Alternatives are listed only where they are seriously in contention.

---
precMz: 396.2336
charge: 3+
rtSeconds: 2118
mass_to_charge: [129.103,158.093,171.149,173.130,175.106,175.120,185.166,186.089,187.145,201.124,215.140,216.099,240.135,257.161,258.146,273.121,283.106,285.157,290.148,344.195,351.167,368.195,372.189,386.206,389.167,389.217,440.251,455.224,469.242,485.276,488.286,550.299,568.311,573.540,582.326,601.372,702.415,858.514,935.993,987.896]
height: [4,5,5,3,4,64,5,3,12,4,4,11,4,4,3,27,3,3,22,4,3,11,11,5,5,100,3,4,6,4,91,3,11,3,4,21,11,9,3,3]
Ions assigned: y1 (175.120) | y2 (290.148) | y3 (389.217) | y4 (488.286) | y5 (601.372) | y6 (702.415) | y8 (858.514) | b2 (201.124) | b4 (386.206) | b5 (485.276) | y1-NH3 (158.093) | y2-NH3 (273.121) | y3-NH3 (372.189) | b4-H2O (368.195) | b6-H2O (568.311) | a2 (173.130) | internal-QG (186.089) | internal-TL-CO (187.145) | internal-TL (215.140) | internal-SQ (216.099) | internal-GVT-H2O (240.135) | internal-GVT (258.146) | internal-QGV (285.157)
Peptide matches:
* LSQGVTLVVDR - 0.99
Molecular formula: C51H91N15O17
Monoisotopic mass: 1185.6717 Da
Matched intensity: 87%
Bonds covered: 9 of 10
Protein match: Thymidylate kinase (DTYMK, P23919)
Protein's organism: Homo sapiens
Measured neutral mass: 1185.679 Da
Stretches of unproven order: L1-S2

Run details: Species: Homo sapiens. The digest was prepared with trypsin. Fragmentation = HCD.